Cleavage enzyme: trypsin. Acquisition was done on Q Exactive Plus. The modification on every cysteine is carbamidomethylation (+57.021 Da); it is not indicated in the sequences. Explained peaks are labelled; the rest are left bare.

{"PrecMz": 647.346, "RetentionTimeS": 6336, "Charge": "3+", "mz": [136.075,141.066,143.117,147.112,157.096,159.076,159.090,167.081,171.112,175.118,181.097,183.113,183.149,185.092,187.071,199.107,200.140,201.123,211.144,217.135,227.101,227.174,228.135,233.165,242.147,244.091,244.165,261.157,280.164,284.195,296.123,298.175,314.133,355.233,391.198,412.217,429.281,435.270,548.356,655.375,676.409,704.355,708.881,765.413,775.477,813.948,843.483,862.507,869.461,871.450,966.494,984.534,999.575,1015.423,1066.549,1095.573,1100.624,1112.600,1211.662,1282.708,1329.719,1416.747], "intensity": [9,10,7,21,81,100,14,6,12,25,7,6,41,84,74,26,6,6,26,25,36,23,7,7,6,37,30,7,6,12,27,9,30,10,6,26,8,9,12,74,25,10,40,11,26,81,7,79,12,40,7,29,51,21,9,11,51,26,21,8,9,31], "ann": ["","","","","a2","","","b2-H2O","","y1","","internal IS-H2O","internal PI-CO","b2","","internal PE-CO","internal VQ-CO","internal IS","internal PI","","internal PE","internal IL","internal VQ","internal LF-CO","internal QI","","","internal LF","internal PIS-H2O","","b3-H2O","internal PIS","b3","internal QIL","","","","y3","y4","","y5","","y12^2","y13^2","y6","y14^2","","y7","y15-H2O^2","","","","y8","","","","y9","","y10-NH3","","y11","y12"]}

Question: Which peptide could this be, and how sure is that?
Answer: SPEPISTQTHSVQILFR (prob. 0.99)

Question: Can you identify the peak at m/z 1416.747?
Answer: The peak at m/z 1416.747 is y12: the last 12 residues (STQTHSVQILFR), charge 1+.

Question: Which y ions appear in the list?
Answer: y1, y3, y4, y5, y6, y7, y8, y9, y11, y12, y13 and y14.

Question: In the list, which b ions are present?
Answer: b2 and b3.

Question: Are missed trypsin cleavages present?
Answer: Missed sites: 0.